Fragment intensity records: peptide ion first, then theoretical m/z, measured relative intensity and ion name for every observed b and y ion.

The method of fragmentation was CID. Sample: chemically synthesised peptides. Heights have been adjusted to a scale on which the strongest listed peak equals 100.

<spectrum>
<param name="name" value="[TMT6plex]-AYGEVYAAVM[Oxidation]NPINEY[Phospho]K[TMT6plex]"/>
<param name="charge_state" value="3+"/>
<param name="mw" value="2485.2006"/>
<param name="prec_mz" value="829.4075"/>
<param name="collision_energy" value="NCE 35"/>
<MZ>1738.87 1624.82 1511.74 1503.71 1432.67 1414.69 1333.61 1300.64 1186.57 1153.61 1093.51 1072.53 1054.54 1011.98 983.50 975.47 912.47 869.41 862.39 787.88 752.36 749.40 748.35 716.84 667.31 650.33 619.31 593.79 536.77 521.29 488.24 464.27 431.70 376.28 374.68 301.21</MZ>
<y>1.27 3.80 1.27 20.26 2.53 31.64 8.86 25.31 24.04 36.71 5.06 56.95 45.58 6.33 35.44 12.65 18.99 7.59 63.29 63.29 34.18 49.35 37.98 58.22 35.44 26.58 46.85 32.91 100.00 8.86 34.18 8.86 8.86 82.26 2.53 21.52</y>
<annotation>"b14+" "b13+" "b12+" "y10+" "y9+" "b11+" "y8+" "b10+" "y7+" "b9+" "y16++" "y6+" "b8+" "y15++" "b7+" "y5+" "b6+" "y12++" "y4+" "y11++" "y10++" "b5+" "y3+" "y9++" "y8++" "b4+" "y2+" "y7++" "y6++" "b3+" "y5++" "b2+" "y4++" "y1+" "y3++" "b1+"</annotation>
</spectrum>

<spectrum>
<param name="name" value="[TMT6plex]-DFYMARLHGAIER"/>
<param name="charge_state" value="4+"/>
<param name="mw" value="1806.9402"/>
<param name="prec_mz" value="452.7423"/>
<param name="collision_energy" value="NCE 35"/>
<MZ>795.45 786.37 752.90 696.36 682.36 660.84 658.85 655.33 632.33 577.32 563.80 545.30 511.80 507.26 502.27 492.27 488.28 476.28 464.57 440.90 439.57 421.89 417.25 398.23 385.21 345.20 341.69 304.16 273.16 228.13 209.13 175.12</MZ>
<y>1.00 2.00 1.00 16.00 2.00 6.00 7.00 35.01 47.00 100.00 39.99 60.01 87.01 22.00 6.00 52.00 43.99 6.00 24.00 73.00 24.00 48.00 39.99 1.00 21.00 32.01 5.00 11.00 6.00 1.00 5.00 11.00</y>
<annotation>"y7+" "b4+" "b11++" "b10++" "y6+" "b9++" "y11++" "b3+" "b8++" "y10++" "b7++" "y5+" "y9++" "b6++" "b11+++" "b2+" "y4+" "y8++" "b10+++" "b9+++" "y11+++" "b8+++" "y3+" "y7++" "y10+++" "b1+" "y6++" "y2+" "y5++" "y6+++" "y3++" "y1+"</annotation>
</spectrum>

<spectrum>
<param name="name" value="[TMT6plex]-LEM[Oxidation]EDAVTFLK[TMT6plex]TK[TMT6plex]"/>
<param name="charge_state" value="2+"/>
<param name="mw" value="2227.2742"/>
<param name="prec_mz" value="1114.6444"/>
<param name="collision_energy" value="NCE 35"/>
<MZ>1886.03 1853.01 1756.99 1751.97 1609.96 1480.91 1394.71 1365.89 1294.85 1281.62 1195.78 1134.56 1094.73 1033.51 947.67 943.52 934.44 927.01 879.00 876.49 863.40 834.58 805.48 748.37 740.96 683.45 647.93 619.33 598.39 477.32 472.30 376.28 343.25</MZ>
<y>3.00 5.00 4.00 6.00 5.00 21.00 14.00 100.00 15.00 4.00 62.99 5.00 27.00 36.01 29.00 13.00 17.00 2.00 9.00 11.00 66.99 41.99 6.00 5.00 12.00 18.99 3.00 6.00 3.00 20.00 16.00 12.00 6.00</y>
<annotation>"y12+" "b12+" "y11+" "b11+" "y10+" "y9+" "b10+" "y8+" "y7+" "b9+" "y6+" "b8+" "y5+" "b7+" "y4+" "y12++" "b6+" "b12++" "y11++" "b11++" "b5+" "y3+" "y10++" "b4+" "y9++" "y8++" "y7++" "b3+" "y6++" "y2+" "b2+" "y1+" "b1+"</annotation>
</spectrum>

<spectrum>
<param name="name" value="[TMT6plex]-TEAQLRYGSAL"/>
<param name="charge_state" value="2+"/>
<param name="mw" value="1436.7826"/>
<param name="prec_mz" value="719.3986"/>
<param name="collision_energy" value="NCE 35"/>
<MZ>1306.70 1235.66 1148.63 1107.58 1091.60 978.54 928.54 907.50 779.44 772.44 666.36 659.36 653.85 618.33 574.82 554.29 546.31 531.30 510.26 489.77 464.77 460.26 333.68 331.22 290.17</MZ>
<y>1.00 3.00 2.00 46.00 2.00 100.00 9.00 22.00 24.00 45.00 25.00 79.00 68.99 34.01 18.01 42.99 13.00 29.00 7.00 2.00 60.99 66.02 3.00 22.00 8.00</y>
<annotation>"b10+" "b9+" "b8+" "y10+" "b7+" "y9+" "b6+" "y8+" "y7+" "b5+" "y6+" "b4+" "b10++" "b9++" "b8++" "y10++" "b7++" "b3+" "y5+" "y9++" "b6++" "b2+" "y6++" "b1+" "y3+"</annotation>
</spectrum>

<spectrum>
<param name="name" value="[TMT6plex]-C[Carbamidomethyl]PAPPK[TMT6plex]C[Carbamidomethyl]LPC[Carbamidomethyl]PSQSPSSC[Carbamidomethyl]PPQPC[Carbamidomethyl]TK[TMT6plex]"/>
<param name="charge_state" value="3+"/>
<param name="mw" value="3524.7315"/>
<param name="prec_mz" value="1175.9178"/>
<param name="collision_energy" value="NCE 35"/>
<MZ>1952.00 1886.89 1823.94 1789.84 1702.81 1639.85 1575.74 1574.75 1568.78 1525.21 1520.25 1487.72 1484.73 1445.20 1436.20 1396.67 1390.67 1387.68 1382.77 1332.64 1303.63 1284.12 1269.68 1235.59 1216.60 1155.58 1129.03 1112.06 1109.65 1072.49 1068.54 1056.57 1023.97 1020.02 976.50 959.52 943.95 912.47 895.42 868.96 862.47 820.43 787.88 752.40 744.36 740.41 734.41 691.89 655.34 637.35 635.35 608.80 558.29 555.33 528.79 487.25 480.26 477.32 390.20 376.28</MZ>
<y>2.98 5.97 1.49 1.49 1.49 14.93 11.94 11.94 20.90 1.49 2.98 32.84 46.26 4.48 2.98 28.37 5.97 1.49 28.37 1.49 13.43 2.98 7.46 40.31 11.94 13.43 4.48 56.74 7.46 19.40 8.95 100.00 5.97 52.25 25.37 14.93 14.93 11.94 2.98 5.97 4.48 19.40 2.98 1.49 8.95 4.48 64.16 13.43 2.98 2.98 10.45 1.49 16.42 4.48 20.90 1.49 2.98 1.49 10.45 5.97</y>
<annotation>"b13+" "y15+" "b12+" "y14+" "y13+" "b10+" "b24++" "y12+" "y24++" "b23++" "y23++" "y11+" "y22++" "b22++" "y21++" "b21++" "y10+" "y20++" "b8+" "b20++" "y9+" "b19++" "b7+" "b18++" "y8+" "b17++" "y18++" "b16++" "b6+" "y17++" "b15++" "y7+" "y16++" "b14++" "b13++" "y6+" "y15++" "b12++" "y14++" "b11++" "y5+" "b10++" "y12++" "b5+" "y11++" "b9++" "y4+" "b8++" "b4+" "y3+" "b7++" "y8++" "b3+" "b6++" "y7++" "b2+" "y6++" "y2+" "b1+" "y1+"</annotation>
</spectrum>

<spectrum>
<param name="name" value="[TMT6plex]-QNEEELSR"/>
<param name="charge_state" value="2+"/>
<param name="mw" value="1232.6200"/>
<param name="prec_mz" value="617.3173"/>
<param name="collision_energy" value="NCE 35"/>
<MZ>1059.52 972.48 876.41 859.40 762.36 730.36 633.32 601.31 504.28 472.27 438.71 375.24 358.23 262.15 175.12</MZ>
<y>31.01 31.01 31.01 100.00 7.00 52.00 28.00 39.99 43.99 9.00 1.00 50.98 25.00 6.00 3.00</y>
<annotation>"b7+" "b6+" "y7+" "b5+" "y6+" "b4+" "y5+" "b3+" "y4+" "b2+" "y7++" "y3+" "b1+" "y2+" "y1+"</annotation>
</spectrum>

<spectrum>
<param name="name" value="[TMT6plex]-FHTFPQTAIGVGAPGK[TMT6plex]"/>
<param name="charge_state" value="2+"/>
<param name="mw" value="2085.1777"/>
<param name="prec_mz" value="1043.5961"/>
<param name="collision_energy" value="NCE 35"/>
<MZ>1710.92 1709.95 1572.89 1556.84 1485.81 1471.85 1428.78 1329.72 1324.78 1272.69 1227.73 1159.61 1099.67 1088.57 998.62 987.52 927.58 859.47 855.48 827.45 814.50 786.95 778.92 762.41 757.48 743.41 736.43 665.36 662.89 658.41 636.85 615.35 614.37 601.39 580.31 530.35 514.30 433.30 377.24 376.28</MZ>
<y>9.00 4.00 10.00 30.00 8.00 18.01 20.00 11.00 95.02 26.00 4.00 14.00 12.00 4.00 17.00 15.00 22.00 3.00 17.00 2.00 54.00 2.00 4.00 60.99 12.00 3.00 4.00 3.00 1.00 50.00 2.00 30.00 2.00 13.00 2.00 100.00 24.00 4.00 15.00 18.01</y>
<annotation>"b15+" "y15+" "y14+" "b13+" "b12+" "y13+" "b11+" "b10+" "y12+" "b9+" "y11+" "b8+" "y10+" "b7+" "y9+" "b6+" "y8+" "b5+" "y15++" "b14++" "y7+" "y14++" "b13++" "b4+" "y6+" "b12++" "y13++" "b10++" "y12++" "y5+" "b9++" "b3+" "y11++" "y4+" "b8++" "y3+" "b2+" "y2+" "b1+" "y1+"</annotation>
</spectrum>

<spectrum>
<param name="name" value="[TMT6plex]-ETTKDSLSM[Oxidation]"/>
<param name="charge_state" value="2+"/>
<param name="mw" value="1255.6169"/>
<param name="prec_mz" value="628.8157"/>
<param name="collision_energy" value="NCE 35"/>
<MZ>1091.58 1004.55 891.46 804.43 689.40 568.23 561.31 546.29 502.78 453.20 446.23 399.19 366.17 345.21 253.09</MZ>
<y>37.50 62.50 12.50 12.50 12.50 25.00 18.75 100.00 12.50 18.75 6.25 6.25 12.50 6.25 50.00</y>
<annotation>"b8+" "b7+" "b6+" "b5+" "b4+" "y5+" "b3+" "b8++" "b7++" "y4+" "b6++" "y7++" "y3+" "b4++" "y2+"</annotation>
</spectrum>

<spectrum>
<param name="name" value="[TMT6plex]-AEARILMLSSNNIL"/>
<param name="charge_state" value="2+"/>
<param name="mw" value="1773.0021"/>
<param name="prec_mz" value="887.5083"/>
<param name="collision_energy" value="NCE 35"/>
<MZ>1529.83 1415.79 1344.77 1301.74 1214.71 1127.68 1014.60 821.96 770.47 765.42 760.42 708.40 657.39 651.38 607.86 564.34 507.80 430.25 301.21</MZ>
<y>1.00 2.00 3.00 1.00 3.00 8.00 5.00 50.00 4.00 100.00 2.00 8.00 3.00 2.00 2.00 3.00 1.00 4.00 1.00</y>
<annotation>"b12+" "b11+" "y12+" "b10+" "b9+" "b8+" "b7+" "b13++" "b5+" "b12++" "y7+" "b11++" "b4+" "b10++" "b9++" "b8++" "b7++" "b2+" "b1+"</annotation>
</spectrum>

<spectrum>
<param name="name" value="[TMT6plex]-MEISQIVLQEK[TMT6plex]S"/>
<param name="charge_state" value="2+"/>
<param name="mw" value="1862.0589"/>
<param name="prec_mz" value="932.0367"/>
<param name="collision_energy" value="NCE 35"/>
<MZ>1502.86 1400.77 1373.82 1271.72 1260.74 1173.70 1143.66 1045.65 1030.58 879.52 833.49 818.43 751.93 720.41 690.37 687.41 630.87 603.34 592.35 587.36 490.25 463.31 361.21</MZ>
<y>7.89 11.84 14.48 17.10 32.89 9.21 19.74 19.74 44.73 100.00 89.45 59.23 11.84 27.64 19.74 5.26 3.95 30.27 19.74 6.58 38.16 28.96 11.84</y>
<annotation>"y11+" "b10+" "y10+" "b9+" "y9+" "y8+" "b8+" "y7+" "b7+" "b11++" "y5+" "b5+" "y11++" "y4+" "b4+" "y10++" "y9++" "b3+" "y3+" "y8++" "b2+" "y2+" "b1+"</annotation>
</spectrum>

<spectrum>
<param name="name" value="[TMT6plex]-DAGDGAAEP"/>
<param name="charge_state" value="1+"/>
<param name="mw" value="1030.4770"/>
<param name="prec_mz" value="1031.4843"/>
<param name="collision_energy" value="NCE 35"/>
<MZ>916.42 787.38 716.34 645.30 588.28 473.26 416.23 345.20</MZ>
<y>100.00 22.00 14.00 5.00 30.00 2.00 2.00 4.00</y>
<annotation>"b8+" "b7+" "b6+" "b5+" "b4+" "b3+" "b2+" "b1+"</annotation>
</spectrum>